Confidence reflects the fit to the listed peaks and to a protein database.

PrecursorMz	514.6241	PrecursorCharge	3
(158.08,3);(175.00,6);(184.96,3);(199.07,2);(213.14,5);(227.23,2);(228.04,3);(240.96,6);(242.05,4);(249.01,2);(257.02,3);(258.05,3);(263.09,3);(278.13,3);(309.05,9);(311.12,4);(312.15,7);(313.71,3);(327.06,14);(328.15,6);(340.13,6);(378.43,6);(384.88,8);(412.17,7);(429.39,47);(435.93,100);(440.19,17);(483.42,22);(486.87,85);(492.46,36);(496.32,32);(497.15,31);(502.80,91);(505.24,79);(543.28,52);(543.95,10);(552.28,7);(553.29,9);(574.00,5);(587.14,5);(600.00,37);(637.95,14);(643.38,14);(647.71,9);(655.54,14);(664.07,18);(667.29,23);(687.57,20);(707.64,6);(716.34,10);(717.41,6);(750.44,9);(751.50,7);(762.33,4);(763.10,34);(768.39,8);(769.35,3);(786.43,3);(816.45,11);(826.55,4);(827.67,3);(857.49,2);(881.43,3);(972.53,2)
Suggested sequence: QSQLIDTLQHQVK[+4.0251]
Assignment confidence: 99%
Modified residues: a SILAC label on K13; Elemental formula: C66H108[2H]4N20O22; Calculated monoisotopic mass: 1540.8511 Da; Matched intensity: 47%; Backbone bonds with an ion: 8 of 12; Protein match: Uveal autoantigen with coiled-coil domains and ankyrin repeats (UACA, Q9BZF9); Position in protein: 1352-1364; Measured neutral mass: 1540.850 Da; Order not shown by the fragments: Q9-K13
Peak assignments:
ion	m/z
y8²⁺	486.87
b9-H2O²⁺	505.24
y9²⁺	543.28
y7²⁺	429.39
y10²⁺	600.00
b6-H2O	667.29
b12-H2O²⁺	687.57
y11²⁺	664.07
b4-NH3	440.19
y5	643.38
b11-H2O²⁺	637.95
b3-NH3	327.06
b5-NH3	553.29
b7-H2O²⁺	384.88
b7-H2O	768.39
b5-H2O	552.28
y12²⁺	707.64
b7	786.43
b7-H2O 13C	769.35
b8-H2O	881.43
b2-NH3	199.07
y7	857.49
y8	972.53

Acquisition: The material is from Homo sapiens. Sample details: strain: Flp-In T-REx 293; material: cells; time: 3 h induction. The protein sample was treated with trypsin for digestion. MS/MS acquired on LTQ Orbitrap Elite. Fragment masses are of low resolution, good to about 0.5 m/z.